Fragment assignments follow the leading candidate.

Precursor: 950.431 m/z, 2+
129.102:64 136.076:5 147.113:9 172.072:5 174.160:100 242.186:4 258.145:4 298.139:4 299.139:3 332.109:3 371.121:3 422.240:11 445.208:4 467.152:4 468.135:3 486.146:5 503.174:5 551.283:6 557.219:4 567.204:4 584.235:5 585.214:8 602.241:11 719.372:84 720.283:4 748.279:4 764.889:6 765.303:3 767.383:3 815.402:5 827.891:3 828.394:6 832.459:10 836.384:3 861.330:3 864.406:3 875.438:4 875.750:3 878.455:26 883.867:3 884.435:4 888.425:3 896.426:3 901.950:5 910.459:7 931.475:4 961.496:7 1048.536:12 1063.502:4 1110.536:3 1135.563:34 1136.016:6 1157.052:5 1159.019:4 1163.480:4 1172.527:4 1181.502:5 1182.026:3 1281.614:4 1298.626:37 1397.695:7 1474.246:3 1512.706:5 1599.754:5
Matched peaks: 147.113 y1 +K, 422.240 y3 +FQ, 551.283 y4 +E, 719.372 y6 +PA, 832.459 y7 +I, 961.496 y8 +E, 1048.536 y9 +S, 1135.563 y10 +S, 1298.626 y11 +Y, 1397.695 y12 +V, 1599.754 y14 +SD, 172.072 b2 +GN, 503.174 b5 +ESD, 602.241 b6 +V, 765.303 b7 +Y, 1181.502 b11, 129.102 y1-H2O, 258.145 y2-NH3, 371.121 b4-NH3, 486.146 b5-NH3, 584.235 b6-H2O, 585.214 b6-NH3, 748.279 b7-NH3, 1163.480 b11-H2O, 298.139 int PAE, 332.109 int ESD, 445.208 int PAEF, 136.076 imm Y
Match: GNESDVYSSEIPAEFQK
Confidence: 99%
PTMs: none | Chemical formula: C82H122N20O32 | Calculated mass: 1898.8534 Da | Intensity explained: 58% | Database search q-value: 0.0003 | Observed mass: 1898.847 Da | Stretches of unproven order: G1-N2, S4-D5, P12-A13, F15-Q16

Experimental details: Protease used: trypsin. The mass spectrometer used for acquisition was Q Exactive HF.